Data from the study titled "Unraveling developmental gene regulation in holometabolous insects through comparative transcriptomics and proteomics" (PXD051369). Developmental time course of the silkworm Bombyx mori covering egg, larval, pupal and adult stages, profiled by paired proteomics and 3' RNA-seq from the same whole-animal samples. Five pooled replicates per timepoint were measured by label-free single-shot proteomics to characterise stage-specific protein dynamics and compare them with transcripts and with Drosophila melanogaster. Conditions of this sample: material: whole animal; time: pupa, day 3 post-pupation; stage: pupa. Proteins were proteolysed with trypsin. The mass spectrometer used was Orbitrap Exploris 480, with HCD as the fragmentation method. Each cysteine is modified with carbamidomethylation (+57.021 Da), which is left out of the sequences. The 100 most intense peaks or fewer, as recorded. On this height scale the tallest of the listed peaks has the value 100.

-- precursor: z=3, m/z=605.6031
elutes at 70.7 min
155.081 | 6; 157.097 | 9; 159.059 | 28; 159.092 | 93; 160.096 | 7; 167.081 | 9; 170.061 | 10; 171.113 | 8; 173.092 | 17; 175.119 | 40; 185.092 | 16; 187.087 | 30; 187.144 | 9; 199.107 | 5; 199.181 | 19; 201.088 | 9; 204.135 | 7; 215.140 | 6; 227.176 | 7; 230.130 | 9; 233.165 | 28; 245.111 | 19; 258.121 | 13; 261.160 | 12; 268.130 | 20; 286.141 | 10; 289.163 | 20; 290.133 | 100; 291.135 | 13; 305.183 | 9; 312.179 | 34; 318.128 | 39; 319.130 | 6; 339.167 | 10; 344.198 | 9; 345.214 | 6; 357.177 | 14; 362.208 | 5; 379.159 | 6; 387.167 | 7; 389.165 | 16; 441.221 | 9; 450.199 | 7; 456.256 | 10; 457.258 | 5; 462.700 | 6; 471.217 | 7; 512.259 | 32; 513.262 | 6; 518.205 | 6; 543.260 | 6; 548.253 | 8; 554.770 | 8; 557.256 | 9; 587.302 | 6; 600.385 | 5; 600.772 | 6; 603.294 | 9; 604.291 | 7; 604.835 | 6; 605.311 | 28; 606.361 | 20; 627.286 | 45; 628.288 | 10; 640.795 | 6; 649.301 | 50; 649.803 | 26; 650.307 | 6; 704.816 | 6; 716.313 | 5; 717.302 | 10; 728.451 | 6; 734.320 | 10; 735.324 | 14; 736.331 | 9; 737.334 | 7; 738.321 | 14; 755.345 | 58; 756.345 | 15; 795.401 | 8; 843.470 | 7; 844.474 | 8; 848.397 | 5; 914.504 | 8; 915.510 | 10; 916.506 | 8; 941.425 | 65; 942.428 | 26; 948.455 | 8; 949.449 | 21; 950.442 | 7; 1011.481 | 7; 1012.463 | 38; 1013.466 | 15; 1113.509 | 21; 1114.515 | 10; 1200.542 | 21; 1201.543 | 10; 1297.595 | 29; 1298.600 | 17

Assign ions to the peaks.
155.08: internal TA-H2O
157.10: internal PS-CO
159.09: W immonium
160.10: W immonium M+1
167.08: internal PS-H2O
173.09: internal TA
175.12: y1
185.09: internal PS
201.09: internal AE
268.13: internal PST-H2O
286.14: internal PST
290.13: a2
291.14: a2 M+1
312.18: y2
318.13: b2
319.13: b2 M+1
357.18: internal PSTA
387.17: internal WAE
389.17: b3
441.22: y3
462.70: y7-NH3++
471.22: y7++
512.26: y4
513.26: y4 M+1
518.21: b4
543.26: internal PSTAW
548.25: y9-H2O++
557.26: y9++
600.77: y10++
627.29: y5
628.29: y5 M+1
649.30: y11++
649.80: y11++ M+1
650.31: y11++ M+2
704.82: y12-H2O++
738.32: y6-NH3
755.35: y6
756.35: y6 M+1
941.43: y7
942.43: y7 M+1
1012.46: y8
1013.47: y8 M+1
1113.51: y9
1114.52: y9 M+1
1200.54: y10
1201.54: y10 M+1
1297.60: y11
1298.60: y11 M+1

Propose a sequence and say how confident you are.
MWAEPSTAWQDAEHR
Probability: 0.99

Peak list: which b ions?
b2, b3 and b4.

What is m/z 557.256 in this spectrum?
m/z 557.256, ion y9++, the last 9 residues (TAWQDAEHR), charge 2+.